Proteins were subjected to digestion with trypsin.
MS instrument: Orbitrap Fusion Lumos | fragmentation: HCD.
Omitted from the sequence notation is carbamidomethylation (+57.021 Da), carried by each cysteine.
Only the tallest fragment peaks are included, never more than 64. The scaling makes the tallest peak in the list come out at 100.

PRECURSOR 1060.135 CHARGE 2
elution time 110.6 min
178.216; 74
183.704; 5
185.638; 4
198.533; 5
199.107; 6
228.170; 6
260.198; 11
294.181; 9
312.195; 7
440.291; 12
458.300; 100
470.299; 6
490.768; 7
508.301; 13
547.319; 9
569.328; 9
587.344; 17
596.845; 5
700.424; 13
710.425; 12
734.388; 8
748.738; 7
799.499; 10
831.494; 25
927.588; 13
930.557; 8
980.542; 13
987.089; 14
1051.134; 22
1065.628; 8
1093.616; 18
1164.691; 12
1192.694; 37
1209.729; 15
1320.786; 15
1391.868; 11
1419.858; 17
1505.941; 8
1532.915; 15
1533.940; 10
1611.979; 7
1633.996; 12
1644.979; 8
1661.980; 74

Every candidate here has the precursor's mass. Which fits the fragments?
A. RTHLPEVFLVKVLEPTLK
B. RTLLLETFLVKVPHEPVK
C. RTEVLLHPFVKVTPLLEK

Answer: A, RTHLPEVFLVKVLEPTLK.

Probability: 99%
Assignments:
ion	m/z
int. PT	199.107
int. VK	228.170
y2	260.198
int. PTL-H2O	294.181
int. PTL	312.195
y4-H2O	440.291
y4	458.300
int. KVLE	470.299
b4	508.301
b9^2	547.319
y5-H2O	569.328
y5	587.344
b10^2	596.845
y6	700.424
b12^2	710.425
b6	734.388
y7	799.499
b14^2	831.494
y8	927.588
b16^2	930.557
b8	980.542
b17^2	987.089
prec-H2O^2	1051.134
a9	1065.628
b9	1093.616
a10	1164.691
b10	1192.694
b11	1320.786
a12	1391.868
b12	1419.858
b13	1532.915
y14	1611.979
a14	1633.996
b14-NH3	1644.979
b14	1661.980